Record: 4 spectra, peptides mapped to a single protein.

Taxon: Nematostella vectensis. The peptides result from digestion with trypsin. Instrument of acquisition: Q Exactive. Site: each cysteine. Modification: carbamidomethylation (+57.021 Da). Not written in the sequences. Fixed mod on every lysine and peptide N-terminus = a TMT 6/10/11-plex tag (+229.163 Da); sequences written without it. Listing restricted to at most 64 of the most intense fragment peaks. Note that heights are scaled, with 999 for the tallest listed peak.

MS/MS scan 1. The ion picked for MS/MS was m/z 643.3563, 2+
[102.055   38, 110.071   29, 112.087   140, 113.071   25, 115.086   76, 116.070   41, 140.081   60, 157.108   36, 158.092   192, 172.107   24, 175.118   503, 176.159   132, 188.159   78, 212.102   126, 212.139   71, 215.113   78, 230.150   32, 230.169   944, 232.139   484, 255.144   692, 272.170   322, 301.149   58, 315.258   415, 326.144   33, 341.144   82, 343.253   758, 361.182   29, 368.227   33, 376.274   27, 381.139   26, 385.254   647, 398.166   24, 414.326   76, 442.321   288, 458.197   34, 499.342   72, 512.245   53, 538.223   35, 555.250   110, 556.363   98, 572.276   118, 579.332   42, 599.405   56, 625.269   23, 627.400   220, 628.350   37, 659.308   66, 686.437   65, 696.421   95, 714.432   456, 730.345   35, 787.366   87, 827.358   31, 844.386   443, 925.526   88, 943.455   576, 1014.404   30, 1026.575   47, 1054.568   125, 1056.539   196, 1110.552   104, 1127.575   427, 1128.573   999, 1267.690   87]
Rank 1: LVGGASPNEGR
Confidence: secure
Fragment matches:
[102.055   38 [imm(E)], 110.071   29 [?], 112.087   140 [imm(R-NH3)], 113.071   25 [?], 115.086   76 [?], 116.070   41 [?], 140.081   60 [?], 157.108   36 [y_1-H2O], 158.092   192 [y_1-NH3], 172.107   24 [?], 175.118   503 [y_1], 176.159   132 [?], 188.159   78 [?], 212.102   126 [internal-PN], 212.139   71 [?], 215.113   78 [y_2-NH3], 230.150   32 [?], 230.169   944 [cleaved tag], 232.139   484 [y_2], 255.144   692 [?], 272.170   322 [?], 301.149   58 [?], 315.258   415 [a_1], 326.144   33 [?], 341.144   82 [internal-PNE], 343.253   758 [b_1], 361.182   29 [y_3], 368.227   33 [?], 376.274   27 [?], 381.139   26 [?], 385.254   647 [?], 398.166   24 [internal-PNEG], 414.326   76 [a_2], 442.321   288 [b_2], 458.197   34 [y_4-NH3], 499.342   72 [b_3], 512.245   53 [?], 538.223   35 [?], 555.250   110 [y_5-NH3], 556.363   98 [b_4], 572.276   118 [y_5], 579.332   42 [?], 599.405   56 [a_5], 625.269   23 [?], 627.400   220 [b_5], 628.350   37 [?], 659.308   66 [y_6], 686.437   65 [a_6], 696.421   95 [b_6-H2O], 714.432   456 [b_6], 730.345   35 [y_7], 787.366   87 [y_8], 827.358   31 [y_9-NH3], 844.386   443 [y_9], 925.526   88 [b_8], 943.455   576 [y_10], 1014.404   30 [?], 1026.575   47 [a_9], 1054.568   125 [b_9], 1056.539   196 [?], 1110.552   104 [?], 1127.575   427 [?], 1128.573   999 [?], 1267.690   87 [?]]

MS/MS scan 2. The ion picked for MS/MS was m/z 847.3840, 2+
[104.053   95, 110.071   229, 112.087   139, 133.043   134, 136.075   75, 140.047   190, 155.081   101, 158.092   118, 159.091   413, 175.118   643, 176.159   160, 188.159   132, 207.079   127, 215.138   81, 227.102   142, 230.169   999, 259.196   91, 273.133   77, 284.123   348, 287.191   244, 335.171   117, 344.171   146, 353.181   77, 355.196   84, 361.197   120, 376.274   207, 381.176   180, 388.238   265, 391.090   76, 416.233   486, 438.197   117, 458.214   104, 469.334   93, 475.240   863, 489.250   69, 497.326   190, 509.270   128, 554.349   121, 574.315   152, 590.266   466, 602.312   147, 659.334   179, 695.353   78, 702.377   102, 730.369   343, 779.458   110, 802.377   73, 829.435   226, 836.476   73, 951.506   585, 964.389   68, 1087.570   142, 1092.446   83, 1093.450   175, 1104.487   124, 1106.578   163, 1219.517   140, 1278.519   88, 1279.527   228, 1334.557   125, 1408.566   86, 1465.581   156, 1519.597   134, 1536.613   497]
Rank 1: GEWGAVCDDNWR
Confidence: secure
Fragment matches:
[104.053   95 [?], 110.071   229 [?], 112.087   139 [imm(R-NH3)], 133.043   134 [imm(C(cam))], 136.075   75 [?], 140.047   190 [?], 155.081   101 [?], 158.092   118 [y_1-NH3], 159.091   413 [imm(W)], 175.118   643 [y_1], 176.159   160 [?], 188.159   132 [?], 207.079   127 [?], 215.138   81 [?], 227.102   142 [?], 230.169   999 [cleaved tag], 259.196   91 [a_1], 273.133   77 [?], 284.123   348 [?], 287.191   244 [b_1], 335.171   117 [?], 344.171   146 [y_2-NH3], 353.181   77 [?], 355.196   84 [?], 361.197   120 [y_2], 376.274   207 [?], 381.176   180 [?], 388.238   265 [a_2], 391.090   76 [internal-CDD], 416.233   486 [b_2], 438.197   117 [?], 458.214   104 [y_3-NH3], 469.334   93 [?], 475.240   863 [y_3], 489.250   69 [?], 497.326   190 [?], 509.270   128 [?], 554.349   121 [?], 574.315   152 [a_3], 590.266   466 [y_4], 602.312   147 [b_3], 659.334   179 [b_4], 695.353   78 [?], 702.377   102 [a_5], 730.369   343 [b_5], 779.458   110 [?], 802.377   73 [?], 829.435   226 [b_6], 836.476   73 [?], 951.506   585 [?], 964.389   68 [y_7], 1087.570   142 [?], 1092.446   83 [y_9], 1093.450   175 [?], 1104.487   124 [b_8], 1106.578   163 [?], 1219.517   140 [b_9], 1278.519   88 [y_10], 1279.527   228 [?], 1334.557   125 [?], 1408.566   86 [?], 1465.581   156 [?], 1519.597   134 [?], 1536.613   497 [?]]

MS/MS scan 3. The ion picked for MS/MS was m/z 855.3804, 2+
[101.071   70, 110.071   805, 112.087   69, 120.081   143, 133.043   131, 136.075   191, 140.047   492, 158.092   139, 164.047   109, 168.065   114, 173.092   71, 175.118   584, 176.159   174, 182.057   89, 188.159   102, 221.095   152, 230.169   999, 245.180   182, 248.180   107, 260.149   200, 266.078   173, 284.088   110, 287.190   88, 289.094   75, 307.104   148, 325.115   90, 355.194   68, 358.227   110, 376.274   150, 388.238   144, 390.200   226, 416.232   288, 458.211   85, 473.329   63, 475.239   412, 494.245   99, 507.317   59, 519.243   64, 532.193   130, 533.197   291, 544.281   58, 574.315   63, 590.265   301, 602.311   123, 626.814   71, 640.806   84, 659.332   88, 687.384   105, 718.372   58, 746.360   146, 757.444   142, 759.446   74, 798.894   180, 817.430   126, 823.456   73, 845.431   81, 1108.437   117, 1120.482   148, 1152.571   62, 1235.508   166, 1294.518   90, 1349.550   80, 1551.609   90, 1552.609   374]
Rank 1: GEWGSVCDDNWR
Confidence: secure
Fragment matches:
[101.071   70 [?], 110.071   805 [?], 112.087   69 [imm(R-NH3)], 120.081   143 [?], 133.043   131 [imm(C(cam))], 136.075   191 [?], 140.047   492 [?], 158.092   139 [y_1-NH3], 164.047   109 [?], 168.065   114 [?], 173.092   71 [?], 175.118   584 [y_1], 176.159   174 [?], 182.057   89 [?], 188.159   102 [?], 221.095   152 [?], 230.169   999 [cleaved tag], 245.180   182 [?], 248.180   107 [?], 260.149   200 [?], 266.078   173 [?], 284.088   110 [?], 287.190   88 [b_1], 289.094   75 [?], 307.104   148 [?], 325.115   90 [?], 355.194   68 [?], 358.227   110 [?], 376.274   150 [?], 388.238   144 [a_2], 390.200   226 [?], 416.232   288 [b_2], 458.211   85 [y_3-NH3], 473.329   63 [?], 475.239   412 [y_3], 494.245   99 [?], 507.317   59 [?], 519.243   64 [?], 532.193   130 [?], 533.197   291 [?], 544.281   58 [?], 574.315   63 [a_3], 590.265   301 [y_4], 602.311   123 [b_3], 626.814   71 [?], 640.806   84 [?], 659.332   88 [b_4], 687.384   105 [?], 718.372   58 [a_5], 746.360   146 [b_5], 757.444   142 [?], 759.446   74 [?], 798.894   180 [?], 817.430   126 [a_6], 823.456   73 [?], 845.431   81 [b_6], 1108.437   117 [y_9], 1120.482   148 [b_8], 1152.571   62 [?], 1235.508   166 [b_9], 1294.518   90 [y_10], 1349.550   80 [b_10], 1551.609   90 [?], 1552.609   374 [?]]

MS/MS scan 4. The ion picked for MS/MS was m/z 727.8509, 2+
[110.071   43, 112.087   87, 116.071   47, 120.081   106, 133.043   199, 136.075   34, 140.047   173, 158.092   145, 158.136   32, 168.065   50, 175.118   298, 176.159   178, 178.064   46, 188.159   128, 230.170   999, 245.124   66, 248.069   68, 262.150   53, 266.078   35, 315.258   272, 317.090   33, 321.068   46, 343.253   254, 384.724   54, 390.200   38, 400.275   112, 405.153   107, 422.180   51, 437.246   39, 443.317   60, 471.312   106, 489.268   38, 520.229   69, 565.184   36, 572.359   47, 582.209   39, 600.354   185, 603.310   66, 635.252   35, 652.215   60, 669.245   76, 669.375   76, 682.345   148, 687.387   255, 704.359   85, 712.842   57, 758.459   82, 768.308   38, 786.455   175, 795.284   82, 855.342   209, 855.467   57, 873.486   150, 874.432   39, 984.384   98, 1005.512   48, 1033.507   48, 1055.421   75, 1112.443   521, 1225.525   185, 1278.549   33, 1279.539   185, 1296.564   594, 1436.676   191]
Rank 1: LGAESVSCCSR
Confidence: secure
Fragment matches:
[110.071   43 [?], 112.087   87 [imm(R-NH3)], 116.071   47 [?], 120.081   106 [?], 133.043   199 [imm(C(cam))], 136.075   34 [?], 140.047   173 [?], 158.092   145 [y_1-NH3], 158.136   32 [?], 168.065   50 [?], 175.118   298 [y_1], 176.159   178 [?], 178.064   46 [?], 188.159   128 [?], 230.170   999 [cleaved tag], 245.124   66 [y_2-NH3], 248.069   68 [internal-SC], 262.150   53 [y_2], 266.078   35 [?], 315.258   272 [a_1], 317.090   33 [?], 321.068   46 [internal-CC], 343.253   254 [b_1], 384.724   54 [?], 390.200   38 [?], 400.275   112 [b_2], 405.153   107 [y_3-NH3], 422.180   51 [y_3], 437.246   39 [?], 443.317   60 [a_3], 471.312   106 [b_3], 489.268   38 [?], 520.229   69 [?], 565.184   36 [y_4-NH3], 572.359   47 [a_4], 582.209   39 [y_4], 600.354   185 [b_4], 603.310   66 [?], 635.252   35 [?], 652.215   60 [y_5-NH3], 669.245   76 [y_5], 669.375   76 [b_5-H2O], 682.345   148 [?], 687.387   255 [b_5], 704.359   85 [?], 712.842   57 [?], 758.459   82 [a_6], 768.308   38 [y_6], 786.455   175 [b_6], 795.284   82 [?], 855.342   209 [y_7], 855.467   57 [b_7-H2O], 873.486   150 [b_7], 874.432   39 [?], 984.384   98 [y_8], 1005.512   48 [?], 1033.507   48 [b_8], 1055.421   75 [y_9], 1112.443   521 [y_10], 1225.525   185 [?], 1278.549   33 [?], 1279.539   185 [?], 1296.564   594 [?], 1436.676   191 [?]]

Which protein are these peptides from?
Deleted in malignant brain tumors 1 protein-like (NEMVEDRAFT_v1g199744, A7RNK2).